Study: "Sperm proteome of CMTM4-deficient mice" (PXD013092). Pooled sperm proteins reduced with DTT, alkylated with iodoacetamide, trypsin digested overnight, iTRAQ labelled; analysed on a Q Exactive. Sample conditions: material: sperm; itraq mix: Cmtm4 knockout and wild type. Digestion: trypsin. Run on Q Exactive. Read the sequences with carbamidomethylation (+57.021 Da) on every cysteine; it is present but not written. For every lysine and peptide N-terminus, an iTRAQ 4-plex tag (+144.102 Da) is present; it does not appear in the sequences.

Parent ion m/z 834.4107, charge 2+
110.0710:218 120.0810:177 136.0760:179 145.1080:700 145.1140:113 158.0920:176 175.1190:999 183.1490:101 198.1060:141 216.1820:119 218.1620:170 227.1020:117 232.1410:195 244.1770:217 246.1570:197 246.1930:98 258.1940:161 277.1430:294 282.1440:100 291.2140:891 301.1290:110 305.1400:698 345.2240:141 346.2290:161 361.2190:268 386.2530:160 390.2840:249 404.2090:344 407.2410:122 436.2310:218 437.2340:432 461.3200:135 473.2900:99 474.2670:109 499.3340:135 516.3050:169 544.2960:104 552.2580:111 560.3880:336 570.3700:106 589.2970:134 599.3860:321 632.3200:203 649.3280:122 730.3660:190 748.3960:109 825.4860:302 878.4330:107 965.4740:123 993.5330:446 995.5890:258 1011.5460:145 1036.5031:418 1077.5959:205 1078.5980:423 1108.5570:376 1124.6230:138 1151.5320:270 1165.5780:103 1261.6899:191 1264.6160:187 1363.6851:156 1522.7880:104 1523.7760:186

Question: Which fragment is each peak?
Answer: 175.1190 = y1+, 361.2190 = y3+, 878.4330 = y8+, 965.4740 = y9+, 1036.5031 = y10+, 1151.5320 = y11+, 1264.6160 = y12+, 1363.6851 = y13+, 305.1400 = b1+, 404.2090 = b2+, 632.3200 = b4+, 158.0920 = y1-NH3+, 277.1430 = a1+, 120.0810 = immonium F, 145.1080 = whole tag

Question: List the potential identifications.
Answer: CVIN(+0.98)ASGPFTDSVR
How sure: 99%
Not ruled out: none

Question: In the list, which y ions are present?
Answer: y1, y3, y8, y9, y10, y11, y12 and y13.